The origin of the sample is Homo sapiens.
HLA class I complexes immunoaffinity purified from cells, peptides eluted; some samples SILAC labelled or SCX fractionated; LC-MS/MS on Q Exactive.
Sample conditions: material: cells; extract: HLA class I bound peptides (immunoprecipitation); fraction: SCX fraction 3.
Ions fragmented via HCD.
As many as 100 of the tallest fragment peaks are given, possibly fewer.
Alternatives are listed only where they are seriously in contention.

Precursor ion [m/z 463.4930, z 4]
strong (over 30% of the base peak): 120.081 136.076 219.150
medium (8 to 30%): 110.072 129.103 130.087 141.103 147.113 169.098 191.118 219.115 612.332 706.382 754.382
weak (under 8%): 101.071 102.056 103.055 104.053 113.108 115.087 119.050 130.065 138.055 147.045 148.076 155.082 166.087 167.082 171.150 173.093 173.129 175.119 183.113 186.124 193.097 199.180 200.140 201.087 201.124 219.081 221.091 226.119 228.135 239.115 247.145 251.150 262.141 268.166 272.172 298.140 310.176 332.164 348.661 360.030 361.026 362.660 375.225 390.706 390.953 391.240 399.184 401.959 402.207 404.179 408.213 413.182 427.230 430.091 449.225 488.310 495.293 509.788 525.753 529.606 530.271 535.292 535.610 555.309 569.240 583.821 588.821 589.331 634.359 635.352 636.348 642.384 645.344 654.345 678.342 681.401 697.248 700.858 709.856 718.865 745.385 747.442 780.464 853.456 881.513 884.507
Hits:
  FVPAEMGTHTVSVKYKG | 0.99
Elemental formula: C84H131N21O24S
Precursor mass error: +1.7 ppm
Explained intensity: 57%
Order not shown by the fragments: F1-V2, G7-T8, S12-V13, K14-G17
Fragment matches: 495.293 (y4), 681.401 (y6 +SV), 780.464 (y7 +V), 881.513 (y8 +T), 509.788 (y9(2+) +H), 588.821 (y11(2+) +GT), 654.345 (y12(2+) +M), 718.865 (y13(2+) +E), 754.382 (y14(2+) +A), 535.610 (y15(3+) +P), 401.959 (y15(4+)), 247.145 (b2 +FV), 186.124 (y2-H2O), 645.344 (y12-H2O(2+)), 709.856 (y13-H2O(2+)), 745.385 (y14-H2O(2+)), 219.150 (a2), 141.103 (int(PA-CO)), 169.098 (int(PA)), 173.093 (int(AE-CO)), 173.129 (int(TV-CO)), 183.113 (int(TV-H2O)), 201.087 (int(AE)), 201.124 (int(TV)), 239.115 (int(TH)), 268.166 (int(VPA)), 298.140 (int(PAE)), 102.056 (immonium E), 104.053 (immonium M), 110.072 (immonium H), 120.081 (immonium F), 136.076 (immonium Y), 402.207 (y15(4+) M+1)